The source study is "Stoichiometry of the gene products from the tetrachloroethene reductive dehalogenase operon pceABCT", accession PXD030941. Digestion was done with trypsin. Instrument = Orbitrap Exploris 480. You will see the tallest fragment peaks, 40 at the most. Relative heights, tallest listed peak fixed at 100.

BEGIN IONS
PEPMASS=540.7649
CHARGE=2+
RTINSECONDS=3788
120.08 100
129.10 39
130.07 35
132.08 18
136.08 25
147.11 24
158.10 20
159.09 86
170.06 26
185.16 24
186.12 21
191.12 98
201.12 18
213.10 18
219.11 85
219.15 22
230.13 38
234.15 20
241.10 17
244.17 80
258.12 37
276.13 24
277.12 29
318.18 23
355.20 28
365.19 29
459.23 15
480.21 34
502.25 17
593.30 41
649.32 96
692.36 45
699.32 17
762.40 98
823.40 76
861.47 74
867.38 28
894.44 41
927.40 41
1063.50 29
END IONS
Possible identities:
- WAMVIDMSK (0.99)
Chemical formula: C48H77N11O13S2 | Calculated mass: 1079.5144 Da | Mass error: +0.8 ppm | Explained intensity: 32% | Bonds covered: 8 of 8 | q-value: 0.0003 | Precursor neutral mass: 1079.515 Da
Peak annotations: 129.10 (y1-H2O); 147.11 (y1); 159.09 (Imm-W); 230.13 (a2); 234.15 (y2); 258.12 (b2); 365.19 (y3); 459.23 (internal-MVID); 480.21 (y4); 593.30 (y5); 692.36 (y6); 823.40 (y7); 894.44 (y8)